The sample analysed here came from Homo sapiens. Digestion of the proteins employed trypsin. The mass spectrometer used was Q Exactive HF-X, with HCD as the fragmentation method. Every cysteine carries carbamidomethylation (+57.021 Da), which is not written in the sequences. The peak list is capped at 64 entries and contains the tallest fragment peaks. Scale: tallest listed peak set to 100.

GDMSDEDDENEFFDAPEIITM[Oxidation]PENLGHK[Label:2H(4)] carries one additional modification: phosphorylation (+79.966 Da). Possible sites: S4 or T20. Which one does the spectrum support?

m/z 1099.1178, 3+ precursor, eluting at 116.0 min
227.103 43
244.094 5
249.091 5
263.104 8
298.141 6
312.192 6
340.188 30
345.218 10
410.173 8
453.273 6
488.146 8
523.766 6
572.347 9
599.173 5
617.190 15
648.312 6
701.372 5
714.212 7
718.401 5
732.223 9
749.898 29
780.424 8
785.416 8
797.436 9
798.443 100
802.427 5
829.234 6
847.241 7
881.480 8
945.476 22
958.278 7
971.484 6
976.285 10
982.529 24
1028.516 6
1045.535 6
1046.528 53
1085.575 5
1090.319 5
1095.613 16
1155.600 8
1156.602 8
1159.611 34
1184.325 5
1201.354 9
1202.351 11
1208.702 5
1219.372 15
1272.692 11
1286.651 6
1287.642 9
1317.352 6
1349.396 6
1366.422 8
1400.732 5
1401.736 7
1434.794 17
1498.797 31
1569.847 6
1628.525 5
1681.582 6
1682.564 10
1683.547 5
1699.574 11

site: S4 | peptide: GDMS[Phospho]DEDDENEFFDAPEIITM[Oxidation]PENLGHK[Label:2H(4)]. A fit to y9 at 1046.528, y10 at 1159.611 and y13 at 1498.797 is obtained with S4 and not with T20.

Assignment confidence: high, 99%
Fragment assignments: 227.103 int. PE | 244.094 int. EN | 249.091 int. TM[Oxidation] | 263.104 int. FD | 298.141 int. APE | 340.188 int. PEI | 345.218 y3 | 410.173 int. FFD | 453.273 int. PEII | 488.146 b5-H3PO4 | 523.766 y9²⁺ | 572.347 y5 | 617.190 b6-H3PO4 | 648.312 int. PENLGH | 701.372 y12²⁺ | 749.898 y13²⁺ | 780.424 y7-H2O | 785.416 y14²⁺ | 798.443 y7 | 847.241 b8-H3PO4 | 881.480 y8-CH4SO | 945.476 y8 | 976.285 b9-H3PO4 | 982.529 y9-CH4SO | 1028.516 y9-H2O | 1046.528 y9 | 1090.319 b10-H3PO4 | 1095.613 y10-CH4SO | 1159.611 y10 | 1208.702 y11-CH4SO | 1219.372 b11-H3PO4 | 1272.692 y11 | 1317.352 b11 | 1401.736 y12 | 1434.794 y13-CH4SO | 1498.797 y13 | 1628.525 b14-H3PO4 | 1699.574 b15-H3PO4